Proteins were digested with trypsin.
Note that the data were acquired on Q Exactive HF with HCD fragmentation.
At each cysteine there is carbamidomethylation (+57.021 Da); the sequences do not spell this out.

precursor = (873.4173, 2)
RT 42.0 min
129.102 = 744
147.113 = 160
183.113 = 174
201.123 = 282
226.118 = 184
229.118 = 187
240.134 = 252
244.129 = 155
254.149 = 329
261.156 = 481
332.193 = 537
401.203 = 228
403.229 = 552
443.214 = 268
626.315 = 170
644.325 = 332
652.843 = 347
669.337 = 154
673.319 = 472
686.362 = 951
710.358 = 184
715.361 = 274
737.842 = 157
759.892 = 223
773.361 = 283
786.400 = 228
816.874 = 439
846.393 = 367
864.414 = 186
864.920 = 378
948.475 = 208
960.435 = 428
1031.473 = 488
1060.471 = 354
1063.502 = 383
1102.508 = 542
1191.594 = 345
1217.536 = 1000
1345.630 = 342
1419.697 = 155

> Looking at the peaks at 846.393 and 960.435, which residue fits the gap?
Taking the difference yields 114.042, in agreement with asparagine (N), residue mass 114.043.

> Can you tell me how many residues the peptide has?
Its length is 16 residues.

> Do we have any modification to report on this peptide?
No.

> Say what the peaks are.
y1-H2O (129.102) | y1 (147.113) | b2-H2O (183.113) | b2 (201.123) | y2-NH3 (244.129) | b3-H2O (254.149) | y2 (261.156) | y3 (332.193) | b4 (401.203) | y4 (403.229) | b6-H2O (626.315) | b6 (644.325) | y6-NH3 (669.337) | y12++ (673.319) | y6 (686.362) | b7 (715.361) | y13++ (737.842) | y14++ (773.361) | b8 (786.400) | y15++ (816.874) | y7 (846.393) | precursor-H2O++ (864.414) | precursor-H2O++ isotope (864.920) | y8 (960.435) | y9 (1031.473) | b10 (1060.471) | y10 (1102.508) | y11 (1217.536) | y12 (1345.630)

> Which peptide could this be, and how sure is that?
ISAEKDAANCPWAANK (confident)
Another precursor seems to contribute: DIVDIKDKEEATTNR [z=2] - b2 (229.118) | b4 (443.214) | y8 (948.475) | y9 (1063.502) | y10 (1191.594)